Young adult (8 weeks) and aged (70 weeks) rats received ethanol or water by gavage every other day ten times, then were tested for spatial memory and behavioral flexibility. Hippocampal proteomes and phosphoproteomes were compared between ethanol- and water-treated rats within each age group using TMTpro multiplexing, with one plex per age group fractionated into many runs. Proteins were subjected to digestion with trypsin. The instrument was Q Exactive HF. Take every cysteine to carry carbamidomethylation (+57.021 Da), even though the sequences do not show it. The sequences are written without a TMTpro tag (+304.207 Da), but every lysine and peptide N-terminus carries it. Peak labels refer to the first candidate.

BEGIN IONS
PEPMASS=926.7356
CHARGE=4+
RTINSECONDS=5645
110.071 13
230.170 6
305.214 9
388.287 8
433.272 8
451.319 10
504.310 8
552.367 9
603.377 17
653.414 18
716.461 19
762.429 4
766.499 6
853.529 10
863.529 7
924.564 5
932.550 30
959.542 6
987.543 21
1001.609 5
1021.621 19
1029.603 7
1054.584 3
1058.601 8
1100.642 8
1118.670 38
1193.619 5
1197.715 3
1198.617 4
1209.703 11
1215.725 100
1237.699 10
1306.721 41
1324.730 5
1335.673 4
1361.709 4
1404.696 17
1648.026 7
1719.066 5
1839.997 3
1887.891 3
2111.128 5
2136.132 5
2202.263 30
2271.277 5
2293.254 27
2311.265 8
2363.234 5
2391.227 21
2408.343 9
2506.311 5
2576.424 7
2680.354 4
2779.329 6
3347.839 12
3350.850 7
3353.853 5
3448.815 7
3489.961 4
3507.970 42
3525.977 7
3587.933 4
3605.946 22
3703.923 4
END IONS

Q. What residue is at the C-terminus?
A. Lysine, symbol K.

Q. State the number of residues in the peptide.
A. Residue count: 26.

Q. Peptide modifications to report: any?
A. Yes, it has phosphorylation on S6 and phosphorylation on S10.

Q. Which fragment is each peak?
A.
| m/z | ion |
|---|---|
| 451.319 | y1 +K |
| 552.367 | y2 +T |
| 653.414 | y3 +T |
| 766.499 | y4 +I |
| 853.529 | y5 +S |
| 924.564 | y6 +A |
| 1021.621 | y7 +P |
| 1118.670 | y8 +P |
| 1215.725 | y9 +P |
| 1648.026 | y10 +K |
| 1719.066 | y11 +A |
| 2202.263 | y16 |
| 2506.311 | y18 +HS[Phospho] |
| 433.272 | b1 +Q |
| 504.310 | b2 +A |
| 603.377 | b3 +V |
| 716.461 | b4 +L |
| 863.529 | b5 +F |
| 1198.617 | b8 +S[Phospho]PA |
| 1335.673 | b9 +H |
| 1197.715 | y9-H2O |
| 2271.277 | y17-H3PO4 |
| 2408.343 | y18-H3PO4 |
| 2576.424 | y20-H3PO4 |
| 932.550 | b6-H3PO4 |
| 1029.603 | b7-H3PO4 |
| 1100.642 | b8-H3PO4 |
| 1237.699 | b9-H3PO4 |
| 1404.696 | b10-H3PO4 |
| 1887.891 | b15-H3PO4 |
| 2391.227 | b17-H3PO4 |
| 3703.923 | prec |
| 762.429 | EEAK internal |
| 110.071 | H immonium |
| 305.214 | whole tag |

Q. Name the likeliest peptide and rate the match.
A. QAVLFS[Phospho]PAHS[Phospho]PGAEEAKPPPASITTK (prob. 99%)

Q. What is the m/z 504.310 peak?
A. m/z 504.310 is identified as b2, representing the first 2 residues (QA), charge 1+.

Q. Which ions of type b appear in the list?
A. b1, b2, b3, b4, b5, b8 and b9.

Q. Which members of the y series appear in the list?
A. y1, y2, y3, y4, y5, y6, y7, y8, y9, y10, y11, y16 and y18.